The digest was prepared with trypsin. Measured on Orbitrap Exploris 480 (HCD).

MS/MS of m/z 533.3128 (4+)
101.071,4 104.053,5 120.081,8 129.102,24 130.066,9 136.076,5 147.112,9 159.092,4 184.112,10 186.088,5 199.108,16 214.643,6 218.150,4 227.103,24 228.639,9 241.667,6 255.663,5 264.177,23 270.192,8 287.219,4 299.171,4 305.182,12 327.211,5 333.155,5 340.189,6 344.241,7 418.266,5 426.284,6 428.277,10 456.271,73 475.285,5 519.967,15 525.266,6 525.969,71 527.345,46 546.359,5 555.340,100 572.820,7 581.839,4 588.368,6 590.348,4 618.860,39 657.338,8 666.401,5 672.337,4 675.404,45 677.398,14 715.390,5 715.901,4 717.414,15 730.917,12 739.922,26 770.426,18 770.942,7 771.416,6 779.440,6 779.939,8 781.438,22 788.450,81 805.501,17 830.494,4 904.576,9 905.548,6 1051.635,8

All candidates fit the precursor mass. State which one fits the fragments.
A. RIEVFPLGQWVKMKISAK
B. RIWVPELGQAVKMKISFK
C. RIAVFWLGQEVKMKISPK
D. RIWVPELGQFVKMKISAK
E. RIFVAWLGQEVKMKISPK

Which one? D, RIWVPELGQFVKMKISAK.

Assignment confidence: 99%
Fragment matches: [(555.340, "b4"), (788.450, "y14²⁺"), (456.271, "b3"), (525.969, "y14³⁺"), (527.345, "a4"), (675.404, "y12²⁺"), (618.860, "y11²⁺"), (739.922, "y13²⁺"), (227.103, "internal PE"), (129.102, "y1-H2O"), (781.438, "b6"), (805.501, "y7"), (199.108, "internal PE-CO"), (677.398, "y6"), (305.182, "y3"), (730.917, "y13-H2O²⁺"), (428.277, "a3"), (147.112, "y1"), (904.576, "y8"), (228.639, "b3²⁺"), (779.939, "y14-NH3²⁺"), (270.192, "b2"), (1051.635, "y9"), (120.081, "imm F"), (779.440, "y14-H2O²⁺"), (525.266, "internal PELGQ"), (340.189, "internal PEL"), (186.088, "internal GQ"), (418.266, "y4"), (104.053, "imm M"), (333.155, "internal GQF"), (546.359, "y5"), (666.401, "y12-H2O²⁺"), (299.171, "internal LGQ"), (672.337, "internal PELGQF"), (581.839, "y10-NH3²⁺"), (159.092, "imm W"), (590.348, "y10²⁺"), (218.150, "y2"), (101.071, "imm Q")]